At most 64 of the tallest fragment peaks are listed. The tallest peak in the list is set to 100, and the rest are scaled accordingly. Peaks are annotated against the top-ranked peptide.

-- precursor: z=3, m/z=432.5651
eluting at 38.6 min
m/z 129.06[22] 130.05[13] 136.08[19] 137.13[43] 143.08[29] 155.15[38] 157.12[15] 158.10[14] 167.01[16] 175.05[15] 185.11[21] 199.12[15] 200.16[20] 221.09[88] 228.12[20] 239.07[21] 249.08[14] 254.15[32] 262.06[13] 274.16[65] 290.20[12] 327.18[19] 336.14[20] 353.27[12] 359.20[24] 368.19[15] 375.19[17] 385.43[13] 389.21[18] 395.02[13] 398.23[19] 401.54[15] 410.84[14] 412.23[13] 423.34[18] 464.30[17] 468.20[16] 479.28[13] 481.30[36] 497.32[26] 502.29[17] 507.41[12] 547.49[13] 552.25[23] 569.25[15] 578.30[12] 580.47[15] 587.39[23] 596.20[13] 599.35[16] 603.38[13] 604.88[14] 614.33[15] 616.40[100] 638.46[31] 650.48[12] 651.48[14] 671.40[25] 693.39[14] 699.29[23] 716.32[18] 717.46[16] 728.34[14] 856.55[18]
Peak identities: 137.13 [y1-H2O] | 155.15 [y1] | 221.09 [b4^2] | 254.15 [y2] | 464.30 [y4-NH3] | 481.30 [y4] | 497.32 [y8^2] | 569.25 [b5] | 580.47 [y5] | 604.88 [y10^2] | 716.32 [b6] | 856.55 [y7]
Putative peptide: SNTHEFVNLVK(+8)
Confidence in the match: high
PTMs: a heavy SILAC label on K11 | Molecular formula: C51[13C]6H90N14[15N]2O18 | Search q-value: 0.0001 | Protein's organism: Homo sapiens | Observed mass: 1294.673 Da | Order taken from the database: N2-T3, N8-L9

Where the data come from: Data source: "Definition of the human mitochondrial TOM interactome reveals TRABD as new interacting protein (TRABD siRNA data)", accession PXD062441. Taxonomy: Homo sapiens. Conditions of this sample: strain: HEK293 Flp-In T-REx; material: whole cell lysate; medium: SILAC DMEM high glucose with 10% dialyzed FBS; time: 72 h after siRNA transfection; silac mix: TRABD siRNA versus non-targeting siRNA. The proteins had been digested by trypsin. Run on Orbitrap Ascend, fragmented with HCD. Fragment m/z values are accurate only to about 0.5.